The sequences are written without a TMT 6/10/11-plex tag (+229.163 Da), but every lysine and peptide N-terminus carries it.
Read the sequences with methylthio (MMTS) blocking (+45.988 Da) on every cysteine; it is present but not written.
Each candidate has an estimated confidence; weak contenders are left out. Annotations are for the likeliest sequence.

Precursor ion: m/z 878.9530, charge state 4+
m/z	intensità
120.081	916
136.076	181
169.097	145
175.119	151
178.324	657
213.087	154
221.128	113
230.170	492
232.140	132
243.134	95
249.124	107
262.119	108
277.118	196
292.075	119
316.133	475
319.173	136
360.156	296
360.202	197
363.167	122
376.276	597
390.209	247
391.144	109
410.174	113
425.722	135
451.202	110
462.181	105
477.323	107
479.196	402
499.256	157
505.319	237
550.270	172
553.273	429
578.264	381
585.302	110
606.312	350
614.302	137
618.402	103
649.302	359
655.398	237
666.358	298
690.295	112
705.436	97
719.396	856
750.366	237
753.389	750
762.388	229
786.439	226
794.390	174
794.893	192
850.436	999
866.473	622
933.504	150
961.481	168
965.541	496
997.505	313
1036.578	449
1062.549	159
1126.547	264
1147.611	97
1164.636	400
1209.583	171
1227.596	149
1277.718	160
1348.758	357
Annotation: 175.119 y1 +R; 232.140 y2 +G; 319.173 y3 +S; 390.209 y4 +A; 553.273 y5 +Y; 666.358 y6 +L; 753.389 y7 +S; 866.473 y8 +L; 965.541 y9 +V; 1036.578 y10 +A; 1164.636 y11 +Q; 1277.718 y12 +I; 1348.758 y13 +A; 606.312 b3 +M[+15.9949]TQ; 719.396 b4 +I; 850.436 b5 +M; 997.505 b6 +F; 1126.547 b7 +E; 1227.596 b8 +T; 1147.611 y11-NH3; 655.398 b4-CH4SO; 786.439 b5-CH4SO; 933.504 b6-CH4SO; 1062.549 b7-CH4SO; 1209.583 b8-H2O; 169.097 int(PA); 221.128 int(TF-CO); 249.124 int(TF); 262.119 int(FN); 277.118 int(FE); 316.133 int(PAM[+15.9949]); 363.167 int(TFN); 410.174 int(M[+15.9949]YV); 479.196 int(PAM[+15.9949]Y); 578.264 int(PAM[+15.9949]YV); 649.302 int(PAM[+15.9949]YVA); 120.081 F immonium; 136.076 Y immonium; 230.170 cleaved tag
Ranking:
  M[+15.9949]TQIMFETFNVPAM[+15.9949]YVAIQAVLSLYASGR: 0.99
Modified residues: oxidation on M1 and oxidation on M14; Calculated mass: 3511.7756 Da; Mass error: +2.1 ppm; Cleavages seen: 19 of 28; Observed mass: 3511.783 Da

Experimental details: The material is from Mus musculus. Experimental condition: strain: C57BL/6J; material: quadriceps muscle; extract: TiO2 phosphopeptide enrichment (acetyl-lysine flow-through); sex: male; mixed groups: young, aged, aged + Corylin, pooled reference. The sample was digested using trypsin. Instrument of acquisition: Orbitrap Fusion Lumos.